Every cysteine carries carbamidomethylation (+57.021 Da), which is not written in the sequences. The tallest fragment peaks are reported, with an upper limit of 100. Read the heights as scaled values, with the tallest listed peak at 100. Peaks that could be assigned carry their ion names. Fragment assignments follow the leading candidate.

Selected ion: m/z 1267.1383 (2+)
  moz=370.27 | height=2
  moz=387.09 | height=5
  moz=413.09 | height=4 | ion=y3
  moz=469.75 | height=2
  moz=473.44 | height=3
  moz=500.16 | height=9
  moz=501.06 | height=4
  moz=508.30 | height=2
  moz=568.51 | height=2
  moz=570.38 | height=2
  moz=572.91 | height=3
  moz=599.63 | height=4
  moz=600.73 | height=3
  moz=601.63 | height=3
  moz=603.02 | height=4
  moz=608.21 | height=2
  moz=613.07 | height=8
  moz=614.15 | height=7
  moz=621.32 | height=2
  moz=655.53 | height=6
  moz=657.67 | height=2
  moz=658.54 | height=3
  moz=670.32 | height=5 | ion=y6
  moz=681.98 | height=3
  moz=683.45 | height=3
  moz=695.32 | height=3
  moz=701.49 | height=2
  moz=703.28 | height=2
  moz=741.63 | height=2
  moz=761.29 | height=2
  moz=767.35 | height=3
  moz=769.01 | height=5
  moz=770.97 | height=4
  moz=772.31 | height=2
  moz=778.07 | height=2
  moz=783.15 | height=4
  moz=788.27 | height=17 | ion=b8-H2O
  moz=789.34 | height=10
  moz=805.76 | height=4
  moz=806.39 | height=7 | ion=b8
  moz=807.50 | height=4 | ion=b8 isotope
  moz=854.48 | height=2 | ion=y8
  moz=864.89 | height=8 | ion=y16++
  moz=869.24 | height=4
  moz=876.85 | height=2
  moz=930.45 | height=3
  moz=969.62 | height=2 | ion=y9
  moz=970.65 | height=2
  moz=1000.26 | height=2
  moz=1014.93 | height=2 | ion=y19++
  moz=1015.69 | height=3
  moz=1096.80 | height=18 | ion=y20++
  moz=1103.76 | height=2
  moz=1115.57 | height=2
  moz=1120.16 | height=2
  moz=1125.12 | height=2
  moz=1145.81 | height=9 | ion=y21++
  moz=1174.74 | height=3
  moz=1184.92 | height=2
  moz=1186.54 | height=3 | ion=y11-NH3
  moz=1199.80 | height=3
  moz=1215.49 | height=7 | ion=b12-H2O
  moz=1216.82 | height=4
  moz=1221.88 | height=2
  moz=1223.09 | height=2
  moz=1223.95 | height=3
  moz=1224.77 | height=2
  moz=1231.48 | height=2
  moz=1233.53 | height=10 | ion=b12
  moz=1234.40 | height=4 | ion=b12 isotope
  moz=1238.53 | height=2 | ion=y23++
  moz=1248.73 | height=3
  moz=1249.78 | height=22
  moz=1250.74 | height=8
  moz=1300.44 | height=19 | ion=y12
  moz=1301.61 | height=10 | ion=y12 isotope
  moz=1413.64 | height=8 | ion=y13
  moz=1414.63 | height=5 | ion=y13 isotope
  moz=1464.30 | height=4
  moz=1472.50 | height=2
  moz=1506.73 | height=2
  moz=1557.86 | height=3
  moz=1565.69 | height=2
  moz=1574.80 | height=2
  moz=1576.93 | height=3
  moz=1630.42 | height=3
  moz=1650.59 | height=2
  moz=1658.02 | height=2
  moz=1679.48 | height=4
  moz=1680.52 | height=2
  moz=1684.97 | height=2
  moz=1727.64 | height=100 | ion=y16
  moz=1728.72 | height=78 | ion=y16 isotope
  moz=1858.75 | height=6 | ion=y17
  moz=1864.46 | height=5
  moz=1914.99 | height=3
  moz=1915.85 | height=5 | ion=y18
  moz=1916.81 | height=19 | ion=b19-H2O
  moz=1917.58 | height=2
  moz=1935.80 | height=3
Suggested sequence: GQGVYLGMPGCLPAYDALAGEFIK[Label:13C(6)]
How sure: 99%
Modifications: a heavy SILAC label on K24
Theoretical neutral mass: 2532.2488 Da
Error: +5.2 ppm
Cleavages seen: 13 of 23
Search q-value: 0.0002
Organism: Mus musculus
Precursor neutral mass: 2532.262 Da

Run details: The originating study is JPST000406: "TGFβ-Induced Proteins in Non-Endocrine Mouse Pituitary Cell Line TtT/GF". Source species: Mus musculus. Recorded for this sample: strain: TtT/GF; material: cultured cells; silac mix: vehicle (light) and SB431542 TGFβ receptor I inhibitor (heavy); fraction: fraction 4. Digested with trypsin. Measurements were performed with LTQ Orbitrap as the instrument. Fragments were measured at unit resolution, so match them within 0.5 m/z.